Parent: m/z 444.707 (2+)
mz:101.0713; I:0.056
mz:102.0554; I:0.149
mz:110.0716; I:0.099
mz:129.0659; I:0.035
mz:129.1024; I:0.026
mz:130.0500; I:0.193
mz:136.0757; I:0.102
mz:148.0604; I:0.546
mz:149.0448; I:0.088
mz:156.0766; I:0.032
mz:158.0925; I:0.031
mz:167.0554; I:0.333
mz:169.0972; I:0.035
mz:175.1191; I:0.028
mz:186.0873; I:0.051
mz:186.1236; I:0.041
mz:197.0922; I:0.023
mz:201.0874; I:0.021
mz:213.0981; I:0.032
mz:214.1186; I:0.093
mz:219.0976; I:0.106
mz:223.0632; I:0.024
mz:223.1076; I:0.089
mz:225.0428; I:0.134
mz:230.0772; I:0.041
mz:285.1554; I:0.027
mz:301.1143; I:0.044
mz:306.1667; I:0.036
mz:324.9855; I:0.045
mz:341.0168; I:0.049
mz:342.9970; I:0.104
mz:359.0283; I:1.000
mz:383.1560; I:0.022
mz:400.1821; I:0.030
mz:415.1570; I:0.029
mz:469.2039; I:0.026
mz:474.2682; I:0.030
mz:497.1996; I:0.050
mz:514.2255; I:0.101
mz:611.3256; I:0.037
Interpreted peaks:
- 148.0604: y1
- 219.0976: y2
- 214.1186: b2
- 285.1554: b3
- 400.1821: b4
- 514.2255: b5
- 130.0500: y1-H2O
- 201.0874: y2-H2O
- 197.0922: b2-NH3
- 383.1560: b4-NH3
- 497.1996: b5-NH3
- 186.1236: a2
- 301.1143: int NAD
- 415.1570: int NADN
- 102.0554: imm E
Suggested sequence: VNADNVGAE
Match confidence: very strong
Not ruled out: none found
Theoretical neutral mass: 887.3985 Da
Bonds covered: 6 of 8
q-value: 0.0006
Protein's organism: Rattus norvegicus
Measured neutral mass: 887.399 Da

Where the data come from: Sampled organism(s): Rattus norvegicus. The study defines the protein composition of scent marks deposited by female rats and compares it with voided urine and clitoral gland extracts to identify the tissue origin of scent proteins. Samples come from Brown Norway and Wistar Han laboratory females and from wild-caught females, and were analysed by label-free quantitative proteomics. Sample conditions: method: nanoLC-MS/MS, data-dependent acquisition, label-free. Enzyme: trypsin.